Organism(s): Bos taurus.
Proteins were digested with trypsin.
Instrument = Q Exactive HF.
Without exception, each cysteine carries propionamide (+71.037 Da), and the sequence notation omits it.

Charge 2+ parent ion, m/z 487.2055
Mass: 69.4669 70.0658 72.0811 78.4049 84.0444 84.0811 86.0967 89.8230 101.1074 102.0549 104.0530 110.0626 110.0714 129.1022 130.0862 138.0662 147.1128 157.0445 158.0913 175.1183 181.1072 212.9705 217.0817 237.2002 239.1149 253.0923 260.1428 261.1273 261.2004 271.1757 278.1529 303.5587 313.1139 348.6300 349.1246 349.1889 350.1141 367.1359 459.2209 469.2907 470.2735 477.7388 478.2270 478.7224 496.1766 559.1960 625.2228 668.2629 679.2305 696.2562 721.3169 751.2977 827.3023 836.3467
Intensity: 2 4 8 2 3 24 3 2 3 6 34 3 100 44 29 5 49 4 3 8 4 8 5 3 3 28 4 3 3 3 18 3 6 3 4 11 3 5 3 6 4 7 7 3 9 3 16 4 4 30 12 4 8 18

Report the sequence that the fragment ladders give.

With m/z 487.2055 and charge 2+, the precursor has a neutral mass of 972.396 Da.

Series: y; read from: C-terminus; start: water plus a proton (19.018):
y1 147.1128: +128.0950 = K
y2 278.1529: +131.0401 = M
y3 349.1889: +71.0360 = A
y4 478.2270: +129.0381 = E
y6 721.3169: +243.0899 = possibly D + Q, or E + N, or G + W (order not shown)
y7 836.3467: +115.0298 = D
Subtracting the last y ion from MH+: 137.06 = H

b series read N-terminus first; origin at a proton (1.007):
b2 253.0923: +252.0850 = possibly D + H (order not shown)
b3 367.1359: +114.0436 = N
b4 496.1766: +129.0407 = E
b5 625.2228: +129.0462 = E
b6 696.2562: +71.0334 = A
b7 827.3023: +131.0461 = M
Step from the last b ion to MH+ less water: 128.09 = K

The peptide that matches is HDNEEAMK, with a calculated mass of 972.397 Da.

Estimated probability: 0.99
Matched peaks: 147.1128 is y1, 278.1529 is y2, 349.1889 is y3, 478.2270 is y4, 721.3169 is y6, 836.3467 is y7, 253.0923 is b2, 367.1359 is b3, 496.1766 is b4, 625.2228 is b5, 313.1139 is b5(2+), 696.2562 is b6, 348.6300 is b6(2+), 827.3023 is b7, 129.1022 is y1-H2O, 130.0862 is y1-NH3, 260.1428 is y2-H2O, 261.1273 is y2-NH3, 349.1246 is b3-H2O, 350.1141 is b3-NH3, 679.2305 is b6-NH3, 668.2629 is a6, 84.0444 is imm(E-H2O), 84.0811 is imm(K-NH3), 101.1074 is imm(K), 102.0549 is imm(E), 104.0530 is imm(M), 110.0714 is imm(H)